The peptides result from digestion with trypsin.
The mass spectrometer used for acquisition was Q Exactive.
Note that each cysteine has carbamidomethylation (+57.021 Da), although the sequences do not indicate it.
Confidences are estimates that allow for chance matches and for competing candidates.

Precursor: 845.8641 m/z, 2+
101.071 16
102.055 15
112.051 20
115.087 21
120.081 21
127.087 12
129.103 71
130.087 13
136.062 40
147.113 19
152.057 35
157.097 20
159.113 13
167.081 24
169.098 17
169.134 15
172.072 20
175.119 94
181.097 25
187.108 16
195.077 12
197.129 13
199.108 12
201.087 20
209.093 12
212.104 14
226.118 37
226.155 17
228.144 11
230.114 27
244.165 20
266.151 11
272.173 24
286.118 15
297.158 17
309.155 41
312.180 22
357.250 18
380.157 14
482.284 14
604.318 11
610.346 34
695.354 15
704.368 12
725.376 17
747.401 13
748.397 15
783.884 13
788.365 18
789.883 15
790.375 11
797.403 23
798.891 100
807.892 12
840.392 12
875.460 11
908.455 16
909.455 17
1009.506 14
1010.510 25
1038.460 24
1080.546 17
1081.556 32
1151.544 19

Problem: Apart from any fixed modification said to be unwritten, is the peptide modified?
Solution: Yes. Modification(s): phosphorylation on S7.

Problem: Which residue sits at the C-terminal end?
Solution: Arginine, symbol R.

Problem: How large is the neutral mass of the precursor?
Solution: 1689.714 Da, calculated as (m/z − 1.00728) × 2.

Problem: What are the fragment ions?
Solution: y1 = 175.119, a2 = 129.103, y5 = 610.346, y9-H3PO4 = 1038.460, y2 = 312.180, b2 = 157.097, y10-H3PO4 = 1151.544, y6 = 725.376, immonium Q = 101.071, immonium E = 102.055, y4 = 482.284, y7 = 840.392

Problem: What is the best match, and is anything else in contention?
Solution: GVNGNIS(+79.97)EDDQGLHR (prob. 99%)

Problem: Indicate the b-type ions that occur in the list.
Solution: b2.